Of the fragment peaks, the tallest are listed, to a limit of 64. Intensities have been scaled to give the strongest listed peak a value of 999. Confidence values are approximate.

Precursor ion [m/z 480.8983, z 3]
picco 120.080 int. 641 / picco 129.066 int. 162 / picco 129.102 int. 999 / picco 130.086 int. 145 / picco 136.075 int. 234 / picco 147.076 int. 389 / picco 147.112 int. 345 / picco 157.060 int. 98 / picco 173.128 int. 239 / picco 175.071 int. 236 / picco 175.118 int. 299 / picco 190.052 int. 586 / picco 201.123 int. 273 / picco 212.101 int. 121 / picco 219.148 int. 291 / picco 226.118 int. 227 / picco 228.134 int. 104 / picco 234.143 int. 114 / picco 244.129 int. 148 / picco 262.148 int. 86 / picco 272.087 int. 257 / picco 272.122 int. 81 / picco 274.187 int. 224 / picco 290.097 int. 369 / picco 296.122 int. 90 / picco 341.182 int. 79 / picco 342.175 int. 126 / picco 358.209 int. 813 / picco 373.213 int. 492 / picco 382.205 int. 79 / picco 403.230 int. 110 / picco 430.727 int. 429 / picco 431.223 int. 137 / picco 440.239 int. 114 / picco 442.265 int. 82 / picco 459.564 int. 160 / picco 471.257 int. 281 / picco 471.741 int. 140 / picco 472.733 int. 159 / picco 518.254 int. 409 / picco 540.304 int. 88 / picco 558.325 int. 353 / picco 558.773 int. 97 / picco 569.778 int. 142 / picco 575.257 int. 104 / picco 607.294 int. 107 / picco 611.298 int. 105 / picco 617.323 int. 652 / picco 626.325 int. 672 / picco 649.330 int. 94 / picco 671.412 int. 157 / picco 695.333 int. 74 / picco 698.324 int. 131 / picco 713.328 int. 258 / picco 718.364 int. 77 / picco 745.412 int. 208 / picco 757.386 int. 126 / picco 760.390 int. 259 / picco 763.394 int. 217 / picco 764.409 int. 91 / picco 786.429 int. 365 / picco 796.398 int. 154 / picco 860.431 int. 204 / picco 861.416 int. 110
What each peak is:
- 626.325: y5
- 617.323: y10-H2O²⁺
- 120.080: F immonium
- 190.052: b1
- 175.118: y1
- 763.394: y6
- 459.564: precursor-CH4SO³⁺
- 569.778: y9²⁺
- 342.175: y8³⁺
- 440.239: y3
- 382.205: y6²⁺
First choice: [Acetyl]-M[Oxidation]LNNFHSVQHR - 95%
Modified residues: acetylation on the N-terminus and oxidation on M1; Formula: C61H93N21O18S; Calculated mass: 1439.6728 Da; Error: +0.2 ppm; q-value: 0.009; Precursor neutral mass: 1439.673 Da; Residues whose order the peaks leave open: N4-F5, S7-V8, Q9-H10

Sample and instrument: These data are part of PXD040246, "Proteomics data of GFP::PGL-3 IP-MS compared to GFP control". This one is from Caenorhabditis elegans. Sample conditions: material: embryos; treatment: heat stress (26 °C); extract: GFP-Trap immunoprecipitation. Proteolysis: trypsin. Fragment spectra were generated by HCD and measured on Orbitrap Exploris 480.